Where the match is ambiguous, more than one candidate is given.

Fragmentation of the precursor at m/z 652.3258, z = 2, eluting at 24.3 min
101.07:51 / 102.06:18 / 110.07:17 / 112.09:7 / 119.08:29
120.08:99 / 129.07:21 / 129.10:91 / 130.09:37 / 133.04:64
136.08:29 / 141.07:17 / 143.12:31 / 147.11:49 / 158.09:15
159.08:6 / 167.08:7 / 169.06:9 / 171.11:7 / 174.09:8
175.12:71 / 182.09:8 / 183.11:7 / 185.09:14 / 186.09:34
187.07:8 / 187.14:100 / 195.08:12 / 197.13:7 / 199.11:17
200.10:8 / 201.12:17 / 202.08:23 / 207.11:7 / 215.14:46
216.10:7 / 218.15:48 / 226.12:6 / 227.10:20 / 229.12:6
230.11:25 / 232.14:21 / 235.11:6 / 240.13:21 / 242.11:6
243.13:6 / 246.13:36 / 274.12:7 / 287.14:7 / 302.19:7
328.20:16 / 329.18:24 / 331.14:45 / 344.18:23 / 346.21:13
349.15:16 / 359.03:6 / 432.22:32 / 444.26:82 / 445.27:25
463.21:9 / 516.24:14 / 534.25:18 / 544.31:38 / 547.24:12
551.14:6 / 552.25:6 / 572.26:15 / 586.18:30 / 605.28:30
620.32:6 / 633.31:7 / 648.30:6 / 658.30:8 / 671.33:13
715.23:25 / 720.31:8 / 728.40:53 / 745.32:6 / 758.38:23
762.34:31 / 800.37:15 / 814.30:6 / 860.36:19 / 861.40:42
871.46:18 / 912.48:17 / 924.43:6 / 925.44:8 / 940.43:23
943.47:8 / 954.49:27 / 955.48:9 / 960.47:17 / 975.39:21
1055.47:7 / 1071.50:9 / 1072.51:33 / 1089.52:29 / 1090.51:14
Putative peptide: TIEVVNTDAEGR
Chance of being right: 0.99
Lower-ranked matches: -
PTMs: none
Elemental formula: C53H90N16O22
Monoisotopic mass: 1302.6416 Da
Error: -3.5 ppm
Explained intensity: 24%
Protein: Cytosol aminopeptidase domain-containing protein (PHATRDRAFT_44868, B7FVX8)
Protein positions: 405-416
Organism: Phaeodactylum tricornutum
Precursor neutral mass: 1302.637 Da
Fragment matches: {"102.06": "imm. E", "112.09": "imm. R-NH3", "158.09": "y1-NH3", "175.12": "y1", "187.14": "a2", "197.13": "b2-H2O", "215.14": "b2", "232.14": "y2", "344.18": "b3", "432.22": "y4", "547.24": "y5", "648.30": "y6", "745.32": "y7-NH3", "762.34": "y7", "861.40": "y8", "943.47": "b9", "960.47": "y9", "1071.50": "y10-H2O", "1072.51": "b10", "1089.52": "y10"}

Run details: The analysed material came from Phaeodactylum tricornutum. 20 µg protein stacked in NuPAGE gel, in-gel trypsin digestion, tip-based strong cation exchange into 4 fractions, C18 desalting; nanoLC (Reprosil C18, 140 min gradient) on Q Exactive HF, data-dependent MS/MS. Recorded for this sample: strain: Pt1 CCMP2561; material: cells; time: 7 days. The digest was prepared with trypsin. MS/MS on Q Exactive HF, fragmentation by HCD.